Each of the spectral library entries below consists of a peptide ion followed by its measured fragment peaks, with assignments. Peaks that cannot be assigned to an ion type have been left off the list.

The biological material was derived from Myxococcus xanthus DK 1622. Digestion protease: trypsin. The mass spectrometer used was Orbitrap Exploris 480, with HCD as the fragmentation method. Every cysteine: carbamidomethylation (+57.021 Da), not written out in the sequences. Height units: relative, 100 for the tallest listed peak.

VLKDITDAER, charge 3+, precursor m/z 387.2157
{304.162, 23} [y2]
{357.215, 25} [internal-LKD]
{375.198, 81} [y3]
{456.278, 17} [b4]
{465.732, 12} [y8-NH3^2]
{474.243, 44} [y8^2]
{490.225, 100} [y4]
{530.784, 32} [y9^2]
{591.274, 47} [y5]
{704.353, 26} [y6]
{801.371, 12} [y7-H2O]
{819.387, 86} [y7]
Posterior probability: 0.99